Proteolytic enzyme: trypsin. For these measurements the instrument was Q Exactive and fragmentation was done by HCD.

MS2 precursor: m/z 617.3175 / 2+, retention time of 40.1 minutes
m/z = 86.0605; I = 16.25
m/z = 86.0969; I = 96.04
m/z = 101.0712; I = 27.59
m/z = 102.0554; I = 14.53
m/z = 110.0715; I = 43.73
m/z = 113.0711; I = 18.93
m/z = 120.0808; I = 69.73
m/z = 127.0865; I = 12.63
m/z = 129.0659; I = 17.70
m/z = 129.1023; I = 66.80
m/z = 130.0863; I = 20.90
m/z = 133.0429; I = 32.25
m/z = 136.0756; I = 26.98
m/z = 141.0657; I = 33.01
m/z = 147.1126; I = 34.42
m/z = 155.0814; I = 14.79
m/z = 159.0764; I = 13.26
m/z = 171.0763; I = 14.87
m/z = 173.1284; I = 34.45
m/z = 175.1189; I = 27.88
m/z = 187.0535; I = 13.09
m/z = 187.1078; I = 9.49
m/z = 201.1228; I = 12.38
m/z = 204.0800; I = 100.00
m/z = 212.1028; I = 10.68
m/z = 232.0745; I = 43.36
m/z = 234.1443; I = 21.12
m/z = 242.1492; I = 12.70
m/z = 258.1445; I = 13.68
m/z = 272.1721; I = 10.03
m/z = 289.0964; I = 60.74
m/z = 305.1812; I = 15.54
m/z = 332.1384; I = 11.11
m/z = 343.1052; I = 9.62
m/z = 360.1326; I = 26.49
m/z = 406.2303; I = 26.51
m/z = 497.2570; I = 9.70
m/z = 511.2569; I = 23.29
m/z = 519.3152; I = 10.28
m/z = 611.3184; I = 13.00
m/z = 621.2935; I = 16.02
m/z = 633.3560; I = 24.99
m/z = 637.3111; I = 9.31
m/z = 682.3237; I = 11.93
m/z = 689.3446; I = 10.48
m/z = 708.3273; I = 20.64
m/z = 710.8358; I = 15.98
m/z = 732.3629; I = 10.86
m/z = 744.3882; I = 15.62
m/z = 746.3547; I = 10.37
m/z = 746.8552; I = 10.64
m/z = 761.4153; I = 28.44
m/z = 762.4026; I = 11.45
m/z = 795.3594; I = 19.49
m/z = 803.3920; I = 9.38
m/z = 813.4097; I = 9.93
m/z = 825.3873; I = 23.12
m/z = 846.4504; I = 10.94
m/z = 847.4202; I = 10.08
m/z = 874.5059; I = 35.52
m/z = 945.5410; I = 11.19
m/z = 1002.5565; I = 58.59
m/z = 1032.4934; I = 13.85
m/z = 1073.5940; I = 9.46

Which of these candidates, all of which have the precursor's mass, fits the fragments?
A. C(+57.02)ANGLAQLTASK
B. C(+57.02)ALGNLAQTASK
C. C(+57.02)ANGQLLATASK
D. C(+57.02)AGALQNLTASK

D

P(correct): 99%
Fragment ions: 86.0969: immonium L/I | 101.0712: immonium Q | 129.0659: int(AG) | 129.1023: y1-H2O | 130.0863: y1-NH3 | 133.0429: a1 | 141.0657: int(AS-H2O) | 147.1126: y1 | 159.0764: int(AS) | 204.0800: a2 | 232.0745: b2 | 234.1443: y2 | 242.1492: int(LQ) | 289.0964: b3 | 305.1812: y3 | 332.1384: a4 | 360.1326: b4 | 406.2303: y4 | 519.3152: y5 | 633.3560: y6 | 744.3882: y7-NH3 | 761.4153: y7 | 874.5059: y8 | 945.5410: y9 | 1002.5565: y10 | 1073.5940: y11